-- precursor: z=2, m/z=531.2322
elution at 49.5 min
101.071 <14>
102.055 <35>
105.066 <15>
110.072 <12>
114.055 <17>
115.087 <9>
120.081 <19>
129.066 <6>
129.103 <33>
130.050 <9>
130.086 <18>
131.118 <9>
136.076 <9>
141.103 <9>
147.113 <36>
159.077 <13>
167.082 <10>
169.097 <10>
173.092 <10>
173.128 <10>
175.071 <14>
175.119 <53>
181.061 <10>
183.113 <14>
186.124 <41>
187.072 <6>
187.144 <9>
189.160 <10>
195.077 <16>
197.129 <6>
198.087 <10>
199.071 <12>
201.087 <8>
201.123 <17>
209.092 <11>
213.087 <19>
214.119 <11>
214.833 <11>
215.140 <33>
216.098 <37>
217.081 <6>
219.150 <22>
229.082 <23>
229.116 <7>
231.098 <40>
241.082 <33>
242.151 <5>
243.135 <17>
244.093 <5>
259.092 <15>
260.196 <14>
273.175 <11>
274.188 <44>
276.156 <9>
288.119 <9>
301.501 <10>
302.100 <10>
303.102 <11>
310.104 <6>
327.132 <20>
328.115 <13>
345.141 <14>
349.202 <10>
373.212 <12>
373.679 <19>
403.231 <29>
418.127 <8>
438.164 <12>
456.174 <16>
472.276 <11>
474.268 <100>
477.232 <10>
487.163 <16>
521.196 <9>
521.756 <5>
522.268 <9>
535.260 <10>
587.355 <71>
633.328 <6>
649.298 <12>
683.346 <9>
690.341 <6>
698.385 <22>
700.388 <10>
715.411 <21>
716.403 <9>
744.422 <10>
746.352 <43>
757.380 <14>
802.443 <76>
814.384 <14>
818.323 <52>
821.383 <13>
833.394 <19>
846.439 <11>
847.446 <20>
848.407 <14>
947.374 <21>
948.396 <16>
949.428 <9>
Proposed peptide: (+42.01)-ADSPNC(+57.02)DLK
Certainty: 0.90
Mods: acetylation on the N-terminus and carbamidomethylation on C6; Elemental formula: C42H68N12O18S; Calculated monoisotopic mass: 1060.4495 Da; Precursor mass error: +0.3 ppm; Explained intensity: 15%; Bonds covered: 7 of 8; Protein match: Tryptophan--tRNA ligase, cytoplasmic (WARS, E1C2Z5); Species: Gallus gallus; Order not shown by the fragments: C6-D7
Peak assignments:
114.055 b1
129.103 y1-H2O
130.086 y1-NH3
147.113 y1
201.087 a2
229.082 b2
260.196 y2
288.119 a3
373.679 y6++
535.260 y4
649.298 y5
746.352 y6
833.394 y7

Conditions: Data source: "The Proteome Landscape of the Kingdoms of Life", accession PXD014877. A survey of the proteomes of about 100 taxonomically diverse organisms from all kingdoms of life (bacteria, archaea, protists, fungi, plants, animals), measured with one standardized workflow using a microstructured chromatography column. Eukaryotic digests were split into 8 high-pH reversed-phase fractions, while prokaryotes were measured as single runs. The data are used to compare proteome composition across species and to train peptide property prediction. Sample details: organism: Gallus gallus; fraction: high-pH fraction 7. The protease here was trypsin. Instrument: Q Exactive, HCD.